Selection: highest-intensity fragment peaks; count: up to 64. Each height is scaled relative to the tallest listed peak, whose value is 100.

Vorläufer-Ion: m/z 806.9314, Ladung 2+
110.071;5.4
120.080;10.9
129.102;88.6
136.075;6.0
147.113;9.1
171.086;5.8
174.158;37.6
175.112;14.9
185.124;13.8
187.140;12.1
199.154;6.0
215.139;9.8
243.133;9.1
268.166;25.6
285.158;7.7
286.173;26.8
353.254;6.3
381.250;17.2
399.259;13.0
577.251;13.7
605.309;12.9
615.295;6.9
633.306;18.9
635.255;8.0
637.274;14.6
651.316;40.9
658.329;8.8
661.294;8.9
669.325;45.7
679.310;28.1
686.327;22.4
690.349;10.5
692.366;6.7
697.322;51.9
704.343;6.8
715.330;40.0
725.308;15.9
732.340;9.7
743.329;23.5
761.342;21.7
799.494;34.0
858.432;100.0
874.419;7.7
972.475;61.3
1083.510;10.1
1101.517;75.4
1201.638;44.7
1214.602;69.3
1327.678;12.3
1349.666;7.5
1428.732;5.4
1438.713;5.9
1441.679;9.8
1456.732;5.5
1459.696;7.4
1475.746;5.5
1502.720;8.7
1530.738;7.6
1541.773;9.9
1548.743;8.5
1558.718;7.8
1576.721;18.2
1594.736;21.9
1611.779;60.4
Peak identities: y5 577.25; y6 690.35; y8 858.43; y9 972.48; y10 1101.52; y11 1214.60; y12 1327.68; y13 1428.73; b3 286.17; b4 399.26; y10-H2O 1083.51; b3-H2O 268.17; b4-H2O 381.25
Best match: LATILENPALSAEDR (confidence 99%)
Molecular formula: C69H117N19O25; Monoisotopic mass: 1611.8468 Da; Share of listed intensity explained: 33%; Bond coverage: 8 of 14; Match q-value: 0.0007; Observed mass: 1611.848 Da

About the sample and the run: Digestion enzyme: trypsin.